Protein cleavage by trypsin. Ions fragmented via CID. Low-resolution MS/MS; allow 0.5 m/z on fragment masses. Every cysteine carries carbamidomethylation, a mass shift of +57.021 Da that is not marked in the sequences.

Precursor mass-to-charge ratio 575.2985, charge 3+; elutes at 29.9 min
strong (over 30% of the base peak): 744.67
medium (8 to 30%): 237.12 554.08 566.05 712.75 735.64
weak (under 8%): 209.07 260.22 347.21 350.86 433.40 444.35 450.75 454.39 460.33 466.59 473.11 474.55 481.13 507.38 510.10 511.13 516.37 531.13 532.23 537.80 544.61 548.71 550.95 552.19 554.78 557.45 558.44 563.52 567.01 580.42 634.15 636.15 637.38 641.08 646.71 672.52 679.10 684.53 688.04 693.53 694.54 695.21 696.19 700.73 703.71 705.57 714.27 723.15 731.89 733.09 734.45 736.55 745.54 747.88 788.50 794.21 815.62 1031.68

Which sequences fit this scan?
HVPVFISEDM(+15.99)VGHKL (confidence 99%)

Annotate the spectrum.
815.62 y7 | 1031.68 y9 | 516.37 y9²⁺ | 646.71 y11²⁺ | 744.67 y13²⁺ | 794.21 y14²⁺ | 237.12 b2 | 580.42 b5 | 693.53 b6 | 733.09 b13²⁺ | 735.64 y13-H2O²⁺ | 694.54 b6 13C